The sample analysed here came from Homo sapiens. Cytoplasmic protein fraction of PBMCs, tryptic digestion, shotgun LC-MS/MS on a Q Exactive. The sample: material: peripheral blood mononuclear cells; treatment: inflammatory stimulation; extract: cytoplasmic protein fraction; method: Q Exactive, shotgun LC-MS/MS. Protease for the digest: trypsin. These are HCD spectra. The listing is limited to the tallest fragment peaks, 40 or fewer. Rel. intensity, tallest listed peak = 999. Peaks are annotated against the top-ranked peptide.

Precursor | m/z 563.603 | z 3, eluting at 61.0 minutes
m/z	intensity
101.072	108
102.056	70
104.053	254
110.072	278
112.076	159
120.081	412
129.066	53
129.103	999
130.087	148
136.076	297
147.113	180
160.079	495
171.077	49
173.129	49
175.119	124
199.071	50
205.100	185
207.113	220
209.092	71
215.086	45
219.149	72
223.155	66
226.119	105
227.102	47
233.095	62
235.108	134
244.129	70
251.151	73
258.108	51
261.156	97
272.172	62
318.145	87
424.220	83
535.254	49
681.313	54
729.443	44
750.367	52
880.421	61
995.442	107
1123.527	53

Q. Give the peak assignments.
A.
Q immonium 101.07
E immonium 102.06
M immonium 104.05
F immonium 120.08
y1-H2O 129.10
y1-NH3 130.09
Y immonium 136.08
y1 147.11
a2 205.10
b2-H2O 215.09
b2 233.10
y2-NH3 244.13
y2 261.16
y3 424.22
y4-NH3 535.25
y5 681.31
b8 880.42
y8 995.44
y9 1123.53

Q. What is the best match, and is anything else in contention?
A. MTSFVKDAQEQYNK (prob. 99%)

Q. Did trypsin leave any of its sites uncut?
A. The sequence shows 1: after K6.

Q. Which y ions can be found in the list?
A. y1, y2, y3, y5, y8 and y9.

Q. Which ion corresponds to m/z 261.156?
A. m/z 261.156 = y2; the last 2 residues (NK), charge 1+.

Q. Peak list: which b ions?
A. b2 and b8.